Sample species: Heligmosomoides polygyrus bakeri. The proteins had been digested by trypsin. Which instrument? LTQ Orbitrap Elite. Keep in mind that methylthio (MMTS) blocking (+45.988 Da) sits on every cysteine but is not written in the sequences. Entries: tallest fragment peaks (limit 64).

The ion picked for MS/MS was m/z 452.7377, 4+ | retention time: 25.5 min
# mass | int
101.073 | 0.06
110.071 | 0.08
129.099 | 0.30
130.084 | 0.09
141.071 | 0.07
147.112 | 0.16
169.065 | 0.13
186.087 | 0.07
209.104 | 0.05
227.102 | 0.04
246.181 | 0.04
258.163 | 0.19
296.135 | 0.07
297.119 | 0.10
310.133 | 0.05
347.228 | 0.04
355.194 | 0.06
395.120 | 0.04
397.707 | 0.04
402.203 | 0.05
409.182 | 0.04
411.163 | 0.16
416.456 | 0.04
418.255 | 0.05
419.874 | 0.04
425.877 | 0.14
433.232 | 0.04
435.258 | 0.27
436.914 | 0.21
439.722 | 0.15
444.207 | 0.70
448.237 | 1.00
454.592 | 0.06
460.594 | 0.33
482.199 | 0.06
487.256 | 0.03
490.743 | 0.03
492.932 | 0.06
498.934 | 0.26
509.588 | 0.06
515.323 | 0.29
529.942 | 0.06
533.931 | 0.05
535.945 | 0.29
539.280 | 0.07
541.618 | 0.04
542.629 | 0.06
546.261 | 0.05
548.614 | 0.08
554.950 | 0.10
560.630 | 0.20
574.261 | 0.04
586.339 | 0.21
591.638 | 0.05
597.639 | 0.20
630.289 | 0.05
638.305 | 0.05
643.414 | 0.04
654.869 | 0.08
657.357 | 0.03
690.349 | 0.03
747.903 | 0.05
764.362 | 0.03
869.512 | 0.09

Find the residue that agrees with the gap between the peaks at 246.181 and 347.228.
The spacing of 101.047 matches threonine (T), whose residue mass is 101.048.

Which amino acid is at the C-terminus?
K, that is, lysine.

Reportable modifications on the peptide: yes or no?
Nope.

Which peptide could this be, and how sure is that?
1. QGQDAHSSKPEKPATVK: 99%

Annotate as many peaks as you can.
imm(H) (110.07); y1-NH3 (130.08); y1 (147.11); b2 (186.09); internal-AH (209.10); internal-PE (227.10); y2 (246.18); y5++ (258.16); b3-H2O (296.14); b3-NH3 (297.12); b6-H2O++ (310.13); y3 (347.23); b4-H2O (411.16); y8++ (435.26); y12+++ (436.91); prec-H2O++++ (448.24); y13+++ (460.59); b5-H2O (482.20); y14+++ (498.93); y5 (515.32); y15+++ (541.62); y16+++ (560.63); b11-H2O++ (574.26); y11++ (586.34); b12-H2O++ (638.31); y6 (643.41); y12++ (654.87); y14++ (747.90); y8 (869.51)

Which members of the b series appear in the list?
b2.

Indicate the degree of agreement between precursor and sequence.
Computed m/z 452.7379, giving -0.4 ppm error.

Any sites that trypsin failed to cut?
No missed cleavages.

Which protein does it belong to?
DUF4794 domain-containing protein (HPBE_LOCUS426, A0A183F2Q1), residues 92 to 108.